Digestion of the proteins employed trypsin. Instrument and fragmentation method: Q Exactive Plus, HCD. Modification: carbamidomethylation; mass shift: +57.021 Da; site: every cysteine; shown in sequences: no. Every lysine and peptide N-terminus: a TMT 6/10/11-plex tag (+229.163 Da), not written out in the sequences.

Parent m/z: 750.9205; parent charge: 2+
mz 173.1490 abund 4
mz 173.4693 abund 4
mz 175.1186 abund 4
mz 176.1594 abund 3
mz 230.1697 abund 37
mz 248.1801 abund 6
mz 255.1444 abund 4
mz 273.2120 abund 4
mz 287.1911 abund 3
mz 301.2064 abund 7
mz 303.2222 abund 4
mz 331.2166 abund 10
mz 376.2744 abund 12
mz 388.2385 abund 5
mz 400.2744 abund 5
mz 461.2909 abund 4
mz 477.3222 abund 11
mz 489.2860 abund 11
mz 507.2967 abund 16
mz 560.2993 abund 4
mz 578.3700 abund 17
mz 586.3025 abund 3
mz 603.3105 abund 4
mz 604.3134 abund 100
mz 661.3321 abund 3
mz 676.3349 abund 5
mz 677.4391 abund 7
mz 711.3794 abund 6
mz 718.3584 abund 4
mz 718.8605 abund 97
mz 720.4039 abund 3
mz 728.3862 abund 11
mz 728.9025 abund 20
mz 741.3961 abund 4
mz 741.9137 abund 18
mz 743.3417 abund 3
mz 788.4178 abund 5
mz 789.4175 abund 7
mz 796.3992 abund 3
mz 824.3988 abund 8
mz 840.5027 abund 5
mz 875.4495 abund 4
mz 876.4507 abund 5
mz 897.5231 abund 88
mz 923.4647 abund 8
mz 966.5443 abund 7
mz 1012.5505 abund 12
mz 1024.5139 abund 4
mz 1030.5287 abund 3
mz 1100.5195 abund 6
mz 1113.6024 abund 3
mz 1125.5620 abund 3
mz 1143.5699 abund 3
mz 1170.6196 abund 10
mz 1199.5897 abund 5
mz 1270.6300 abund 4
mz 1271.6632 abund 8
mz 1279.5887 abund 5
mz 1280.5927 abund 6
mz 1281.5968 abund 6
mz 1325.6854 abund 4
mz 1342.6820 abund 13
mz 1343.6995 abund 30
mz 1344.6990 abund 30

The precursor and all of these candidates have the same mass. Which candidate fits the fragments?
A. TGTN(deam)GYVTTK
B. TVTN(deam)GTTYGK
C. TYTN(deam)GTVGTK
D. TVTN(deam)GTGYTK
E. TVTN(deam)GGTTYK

Best fit: A
b and y ions with a match: 18 for A, 4 for B, 6 for C, 6 for D and 4 for E.

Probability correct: 99%
Labelled peaks: 230.1697 is whole tag, 303.2222 is a1, 331.2166 is b1, 376.2744 is y1, 388.2385 is b2, 461.2909 is a3, 477.3222 is y2, 489.2860 is b3, 578.3700 is y3, 586.3025 is b4-H2O, 604.3134 is b4, 661.3321 is b5, 677.4391 is y4, 741.9137 is parent-H2O++, 796.3992 is a6, 824.3988 is b6, 840.5027 is y5, 897.5231 is y6, 923.4647 is b7, 1012.5505 is y7, 1024.5139 is b8, 1113.6024 is y8, 1125.5620 is b9, 1170.6196 is y9